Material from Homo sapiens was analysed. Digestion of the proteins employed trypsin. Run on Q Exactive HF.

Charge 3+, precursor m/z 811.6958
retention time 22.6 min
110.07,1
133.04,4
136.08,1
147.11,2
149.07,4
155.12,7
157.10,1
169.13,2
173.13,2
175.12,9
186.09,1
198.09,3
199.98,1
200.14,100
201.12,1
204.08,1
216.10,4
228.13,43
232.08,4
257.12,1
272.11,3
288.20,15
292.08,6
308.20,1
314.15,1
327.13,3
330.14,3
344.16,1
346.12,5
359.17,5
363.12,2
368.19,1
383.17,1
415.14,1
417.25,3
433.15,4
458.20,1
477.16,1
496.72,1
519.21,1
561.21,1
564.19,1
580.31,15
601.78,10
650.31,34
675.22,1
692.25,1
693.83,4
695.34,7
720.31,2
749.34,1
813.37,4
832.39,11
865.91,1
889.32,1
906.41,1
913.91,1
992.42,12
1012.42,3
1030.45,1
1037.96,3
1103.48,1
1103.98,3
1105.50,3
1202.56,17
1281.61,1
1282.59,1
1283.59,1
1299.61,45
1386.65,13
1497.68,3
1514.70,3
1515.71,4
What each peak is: {"y1 +R": 175.12, "y2 +L": 288.20, "y3 +E": 417.25, "y4 +Y": 580.31, "y5 +D": 695.34, "y6 +H": 832.39, "y7 +C[Carbamidomethyl]": 992.42, "y7²⁺": 496.72, "y8 +L": 1105.50, "y9 +P": 1202.56, "y9²⁺": 601.78, "y10 +P": 1299.61, "y10²⁺": 650.31, "y11 +S": 1386.65, "y11²⁺": 693.83, "y12 +Q": 1514.70, "y17²⁺": 1037.96, "y18²⁺ +M": 1103.48, "b2 +[Carbamidomethyl]-GL": 228.13, "b3 +M": 359.17, "b4 +C[Carbamidomethyl]": 519.21, "y10-H2O": 1281.61, "y10-NH3": 1282.59, "y12-NH3": 1497.68, "y12-NH3²⁺": 749.34, "y13-NH3²⁺": 813.37, "y15-NH3²⁺": 913.91, "a2": 200.14, "AN internal": 186.09, "SQ-H2O internal": 198.09, "C[Carbamidomethyl]A-CO internal": 204.08, "SQ internal": 216.10, "C[Carbamidomethyl]A internal": 232.08, "QQ internal": 257.12, "MC[Carbamidomethyl] internal": 292.08, "PPL internal": 308.20, "NSQ internal": 330.14, "SQQ internal": 344.16, "C[Carbamidomethyl]AN internal": 346.12, "MC[Carbamidomethyl]A internal": 363.12, "C[Carbamidomethyl]ANS internal": 433.15, "NSQQ internal": 458.20, "MC[Carbamidomethyl]AN internal": 477.16, "PPLC[Carbamidomethyl]HD internal": 720.31, "H immonium": 110.07, "C(cam) immonium": 133.04, "Y immonium": 136.08, "y18²⁺ isotope": 1103.98, "y10-NH3 isotope": 1283.59, "y12 isotope": 1515.71}
Suggested sequence: [Carbamidomethyl]-GLMC[Carbamidomethyl]ANSQQSPPLC[Carbamidomethyl]HDYELR
Confidence: 75%
Close rivals: something unlisted (25%)
Observed mass: 2432.066 Da